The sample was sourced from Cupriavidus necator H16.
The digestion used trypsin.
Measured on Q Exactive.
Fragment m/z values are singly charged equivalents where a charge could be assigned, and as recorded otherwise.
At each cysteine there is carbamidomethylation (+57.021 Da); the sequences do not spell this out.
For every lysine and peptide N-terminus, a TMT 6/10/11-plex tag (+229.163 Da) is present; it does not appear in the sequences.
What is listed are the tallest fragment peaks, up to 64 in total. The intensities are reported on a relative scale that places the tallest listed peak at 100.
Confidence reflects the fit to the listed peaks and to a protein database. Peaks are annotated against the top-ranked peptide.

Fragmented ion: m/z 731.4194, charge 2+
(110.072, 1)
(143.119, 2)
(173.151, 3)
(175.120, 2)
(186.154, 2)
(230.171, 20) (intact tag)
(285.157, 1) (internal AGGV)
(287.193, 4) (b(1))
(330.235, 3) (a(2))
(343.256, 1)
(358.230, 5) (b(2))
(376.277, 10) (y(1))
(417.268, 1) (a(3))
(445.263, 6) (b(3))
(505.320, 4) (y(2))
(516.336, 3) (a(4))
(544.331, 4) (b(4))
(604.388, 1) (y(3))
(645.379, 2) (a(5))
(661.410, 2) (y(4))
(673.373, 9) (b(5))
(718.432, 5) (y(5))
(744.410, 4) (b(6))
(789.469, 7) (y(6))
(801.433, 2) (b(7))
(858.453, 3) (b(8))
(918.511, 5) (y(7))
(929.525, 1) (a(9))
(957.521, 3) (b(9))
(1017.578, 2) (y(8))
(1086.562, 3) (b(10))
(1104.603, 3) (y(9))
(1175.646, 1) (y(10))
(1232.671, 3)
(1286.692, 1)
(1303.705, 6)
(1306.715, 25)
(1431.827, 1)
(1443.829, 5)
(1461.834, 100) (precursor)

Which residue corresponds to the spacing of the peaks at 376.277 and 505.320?
Gap: 129.043 | Match: glutamate (E) | Residue mass: 129.043

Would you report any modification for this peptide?
No, nothing to report.

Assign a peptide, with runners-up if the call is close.
  GASVEAGGVEK, near certain

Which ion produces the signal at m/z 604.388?
m/z 604.388 represents y(3), namely the last 3 residues (VEK), charge 1+.